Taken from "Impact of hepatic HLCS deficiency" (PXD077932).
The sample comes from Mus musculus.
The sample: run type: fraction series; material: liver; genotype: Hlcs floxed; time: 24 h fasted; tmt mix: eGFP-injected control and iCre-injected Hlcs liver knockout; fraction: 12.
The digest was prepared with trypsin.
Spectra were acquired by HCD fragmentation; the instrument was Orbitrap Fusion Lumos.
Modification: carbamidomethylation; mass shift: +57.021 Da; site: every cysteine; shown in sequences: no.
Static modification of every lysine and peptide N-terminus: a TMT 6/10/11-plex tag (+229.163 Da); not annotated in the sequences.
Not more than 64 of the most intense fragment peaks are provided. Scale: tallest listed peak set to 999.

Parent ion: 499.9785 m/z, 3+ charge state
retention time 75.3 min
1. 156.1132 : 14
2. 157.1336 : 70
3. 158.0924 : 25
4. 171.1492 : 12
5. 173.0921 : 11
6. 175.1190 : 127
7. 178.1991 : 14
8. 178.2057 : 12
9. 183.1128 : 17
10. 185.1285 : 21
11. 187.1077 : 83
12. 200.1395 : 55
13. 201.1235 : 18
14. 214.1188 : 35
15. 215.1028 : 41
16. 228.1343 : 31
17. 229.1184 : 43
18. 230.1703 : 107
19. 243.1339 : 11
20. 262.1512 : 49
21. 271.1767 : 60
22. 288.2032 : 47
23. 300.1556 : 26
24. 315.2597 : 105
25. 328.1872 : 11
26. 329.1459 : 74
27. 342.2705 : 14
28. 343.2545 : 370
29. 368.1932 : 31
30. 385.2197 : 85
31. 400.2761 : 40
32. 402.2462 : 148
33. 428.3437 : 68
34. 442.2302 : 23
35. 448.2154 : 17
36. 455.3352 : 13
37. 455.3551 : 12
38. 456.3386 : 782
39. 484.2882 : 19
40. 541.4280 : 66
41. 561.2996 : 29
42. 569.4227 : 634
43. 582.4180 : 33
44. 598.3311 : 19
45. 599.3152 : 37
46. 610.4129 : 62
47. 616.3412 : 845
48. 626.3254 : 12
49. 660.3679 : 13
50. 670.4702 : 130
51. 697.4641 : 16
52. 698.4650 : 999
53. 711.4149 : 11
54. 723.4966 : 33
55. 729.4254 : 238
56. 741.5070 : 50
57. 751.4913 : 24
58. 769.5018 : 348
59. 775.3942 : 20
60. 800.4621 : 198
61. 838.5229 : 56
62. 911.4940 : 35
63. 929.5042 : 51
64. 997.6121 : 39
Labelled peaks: 175.1190 -> y1 +R | 288.2032 -> y2 +I | 402.2462 -> y3 +N | 616.3412 -> y5 +DV | 729.4254 -> y6 +L | 800.4621 -> y7 +A | 929.5042 -> y8 +E | 343.2545 -> b1 +L | 456.3386 -> b2 +L | 569.4227 -> b3 +L | 698.4650 -> b4 +E | 769.5018 -> b5 +A | 997.6121 -> b7 +LD | 158.0924 -> y1-NH3 | 271.1767 -> y2-NH3 | 385.2197 -> y3-NH3 | 484.2882 -> y4-NH3 | 598.3311 -> y5-H2O | 599.3152 -> y5-NH3 | 711.4149 -> y6-H2O | 911.4940 -> y8-H2O | 751.4913 -> b5-H2O | 315.2597 -> a1 | 428.3437 -> a2 | 541.4280 -> a3 | 670.4702 -> a4 | 741.5070 -> a5 | 157.1336 -> internal-AL-CO | 185.1285 -> internal-AL | 187.1077 -> internal-DV-CO | 200.1395 -> internal-NI-CO | 201.1235 -> internal-LD-CO | 214.1188 -> internal-VN | 215.1028 -> internal-DV | 228.1343 -> internal-NI | 229.1184 -> internal-LD | 243.1339 -> internal-LE | 300.1556 -> internal-ALD | 328.1872 -> internal-LDV | 329.1459 -> internal-DVN | 442.2302 -> internal-LDVN | 230.1703 -> cleaved tag
Top candidate: LLLEALDVNIR
Confidence: confident
Close rivals: none
Mass error: +0.5 ppm
Matched intensity: 92%
From protein: Gamma-butyrobetaine dioxygenase (Bbox1, Q924Y0)
Protein positions: 53-63
Taxon: Mus musculus
Precursor neutral mass: 1496.914 Da